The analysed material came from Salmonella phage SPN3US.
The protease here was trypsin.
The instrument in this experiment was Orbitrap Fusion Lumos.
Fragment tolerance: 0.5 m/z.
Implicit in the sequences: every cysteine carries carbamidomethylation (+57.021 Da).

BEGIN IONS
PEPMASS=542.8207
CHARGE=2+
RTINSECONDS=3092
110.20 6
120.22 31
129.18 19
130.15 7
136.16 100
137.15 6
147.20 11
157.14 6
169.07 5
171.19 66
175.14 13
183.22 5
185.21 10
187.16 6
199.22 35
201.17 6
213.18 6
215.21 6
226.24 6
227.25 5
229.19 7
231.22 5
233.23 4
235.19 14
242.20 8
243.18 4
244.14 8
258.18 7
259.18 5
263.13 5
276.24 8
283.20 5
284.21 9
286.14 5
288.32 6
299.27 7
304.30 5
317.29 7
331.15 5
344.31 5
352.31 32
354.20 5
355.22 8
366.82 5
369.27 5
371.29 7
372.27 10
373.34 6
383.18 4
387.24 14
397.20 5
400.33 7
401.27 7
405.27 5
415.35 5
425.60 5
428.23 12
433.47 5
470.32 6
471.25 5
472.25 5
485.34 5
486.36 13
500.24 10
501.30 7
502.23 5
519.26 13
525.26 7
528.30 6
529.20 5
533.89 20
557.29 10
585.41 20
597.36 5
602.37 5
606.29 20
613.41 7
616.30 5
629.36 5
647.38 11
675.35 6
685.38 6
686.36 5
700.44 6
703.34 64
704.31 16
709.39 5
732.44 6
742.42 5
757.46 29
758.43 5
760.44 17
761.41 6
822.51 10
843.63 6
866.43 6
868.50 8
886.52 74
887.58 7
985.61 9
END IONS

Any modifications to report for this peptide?
Negative.

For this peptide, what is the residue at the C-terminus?
That is arginine (R).

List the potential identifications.
* VVEGDVVVIR - 0.99

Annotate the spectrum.
y1 at 175.14; y2 at 288.32; y3 at 387.24; y4 at 486.36; y5 at 585.41; y6 at 700.44; y7 at 757.46; y8 at 886.52; y9 at 985.61; b2 at 199.22; b5 at 500.24; y1-H2O at 157.14; y3-H2O at 369.27; y8-H2O at 868.50; a2 at 171.19; precursor-H2O²⁺ at 533.89; y7 iso1 at 758.43; y8 iso1 at 887.58

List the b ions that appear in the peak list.
b2 and b5.

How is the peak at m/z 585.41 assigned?
The ion y5 gives the peak at m/z 585.41; it corresponds to the last 5 residues (VVVIR), charge 1+.